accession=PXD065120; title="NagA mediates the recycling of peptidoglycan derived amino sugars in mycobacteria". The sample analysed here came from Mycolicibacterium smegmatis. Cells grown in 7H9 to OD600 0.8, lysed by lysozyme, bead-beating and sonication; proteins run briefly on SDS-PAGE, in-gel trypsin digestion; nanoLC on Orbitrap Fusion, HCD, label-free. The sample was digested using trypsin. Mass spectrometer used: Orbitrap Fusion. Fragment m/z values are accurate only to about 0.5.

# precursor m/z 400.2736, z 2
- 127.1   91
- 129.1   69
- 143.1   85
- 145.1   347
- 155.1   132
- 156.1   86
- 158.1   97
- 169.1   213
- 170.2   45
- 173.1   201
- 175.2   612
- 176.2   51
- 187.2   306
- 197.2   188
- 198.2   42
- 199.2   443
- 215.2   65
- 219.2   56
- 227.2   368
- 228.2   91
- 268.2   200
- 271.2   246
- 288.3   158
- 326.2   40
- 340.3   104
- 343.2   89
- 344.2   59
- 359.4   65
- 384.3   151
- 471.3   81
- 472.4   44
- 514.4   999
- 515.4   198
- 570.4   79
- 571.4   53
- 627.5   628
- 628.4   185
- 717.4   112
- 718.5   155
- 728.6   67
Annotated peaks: 175.2 -> y1, 288.3 -> y2, 514.4 -> y4, 627.5 -> y5, 728.6 -> y6, 173.1 -> b2, 158.1 -> y1-NH3, 271.2 -> y2-NH3, 384.3 -> y3-NH3, 155.1 -> b2-H2O, 268.2 -> b3-H2O, 145.1 -> a2, 515.4 -> y4 iso1, 628.4 -> y5 iso1
Possible sequences: {"ATLILLR": "99%"}
Modified residues: none | Chemical formula: C37H70N10O9 | Calculated mass: 798.5327 Da | Error: -0.1 ppm | Share of listed intensity explained: 58% | Cleavages seen: 5 of 6 | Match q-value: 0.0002 | Protein: 2,3-bisphosphoglycerate-dependent phosphoglycerate mutase (gpmA, A0QR00) | Residues: 2-8 | Observed mass: 798.533 Da | Order not shown by the fragments: none